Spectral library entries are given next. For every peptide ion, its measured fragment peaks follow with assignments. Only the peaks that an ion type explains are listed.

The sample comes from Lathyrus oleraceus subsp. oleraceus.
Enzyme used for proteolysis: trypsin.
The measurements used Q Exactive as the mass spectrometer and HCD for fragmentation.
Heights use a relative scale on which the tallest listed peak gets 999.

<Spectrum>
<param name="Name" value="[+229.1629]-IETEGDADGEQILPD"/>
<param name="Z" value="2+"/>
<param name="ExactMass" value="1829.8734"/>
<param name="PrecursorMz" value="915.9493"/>
<mass>159.0764 173.0560 187.0713 214.1550 230.1702 231.0975 240.0977 242.1500 244.0930 258.1081 284.0877 297.1196 302.0981 315.1297 315.2598 343.2537 344.1816 472.2974 555.3346 573.3449 674.3926 702.3881 759.4085 856.4260 874.4348 945.4725 1042.4890 1060.4996 1117.5217 1246.5723 1374.6188</mass>
<h>89 49 244 74 362 999 88 43 55 55 69 30 89 32 104 197 63 233 26 160 64 228 120 43 607 132 33 259 138 145 75</h>
<annotation>"internal EG-CO" "internal GD" "internal EG" "internal QI-CO" "tag ion" "y2" "internal EQ-H2O" "internal QI" "internal GDA" "internal EQ" "internal EGD-H2O" "internal GEQ-H2O" "internal EGD" "internal GEQ" "a1" "b1" "y3" "b2" "b3-H2O" "b3" "a4" "b4" "b5" "b6-H2O" "b6" "b7" "b8-H2O" "b8" "b9" "b10" "b11"</annotation>
</Spectrum>
Estimated confidence: 99%

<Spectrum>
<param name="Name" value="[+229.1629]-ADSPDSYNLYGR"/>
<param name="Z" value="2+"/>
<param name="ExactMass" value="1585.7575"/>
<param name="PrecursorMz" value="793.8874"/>
<mass>112.0872 136.0757 158.0924 175.1190 200.1397 213.0869 215.1140 221.0920 223.1076 228.1345 230.1702 232.1405 251.1024 273.2122 278.1136 282.1084 300.1187 301.2073 365.1452 378.1770 391.1977 395.2032 416.2342 475.2708 478.2312 503.2663 508.2882 577.2258 605.3034 622.3309 690.3114 715.3461 784.3665 785.3916 802.3781 872.4266 937.4452 947.4319 965.4418 987.4578 1051.4890 1079.4845 1084.5067 1153.5325 1171.5397 1286.5601</mass>
<h>92 776 202 366 81 121 136 43 79 74 907 128 76 263 119 98 166 285 160 165 56 137 999 151 57 338 92 70 108 72 49 542 165 76 394 769 79 51 143 45 50 233 118 42 416 71</h>
<annotation>"imm R-NH3" "imm Y" "y1-NH3" "y1" "internal NL-CO" "internal PD" "y2-NH3" "internal YG" "internal SY-CO" "internal NL" "tag ion" "y2" "internal SY" "a1" "internal YN" "internal DSP-H2O" "internal DSP" "b1" "internal SYN" "y3-NH3" "internal YNL" "y3" "b2" "a3" "internal SYNL" "b3" "y4" "internal PDSYN" "y5-NH3" "y5" "internal PDSYNL" "b5" "b6-H2O" "y6" "b6" "y7" "a7" "b7-H2O" "b7" "y8" "a8" "b8" "y9" "y10-H2O" "y10" "y11"</annotation>
</Spectrum>
Estimated confidence: 99%

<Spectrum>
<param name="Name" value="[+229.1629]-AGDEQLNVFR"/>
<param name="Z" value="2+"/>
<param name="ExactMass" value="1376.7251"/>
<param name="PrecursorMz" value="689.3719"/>
<mass>112.0872 120.0810 158.0922 175.1189 186.1238 214.1183 228.1342 230.1700 240.0978 242.1497 245.0767 258.1087 273.2120 301.2071 302.0985 305.1606 322.1871 358.2284 421.2562 430.1577 473.2557 518.2724 535.2979 574.3044 602.2976 702.3616 730.3558 759.4117 776.4407 815.4470 843.4398 888.4620 905.4827 929.4915 957.4848 1077.5280</mass>
<h>101 999 185 814 99 51 140 994 161 62 54 142 205 162 64 242 95 70 87 66 647 117 66 104 412 205 741 48 144 112 200 49 378 80 280 104</h>
<annotation>"imm R-NH3" "imm F" "y1-NH3" "y1" "internal NV-CO" "internal NV" "internal LN" "tag ion" "internal EQ-H2O" "internal QL" "internal DE" "internal EQ" "a1" "b1" "internal GDE" "y2-NH3" "y2" "b2" "y3" "internal GDEQ" "b3" "y4-NH3" "y4" "a4" "b4" "a5" "b5" "y6-NH3" "y6" "a6" "b6" "y7-NH3" "y7" "a7" "b7" "y9"</annotation>
</Spectrum>
Estimated confidence: 99%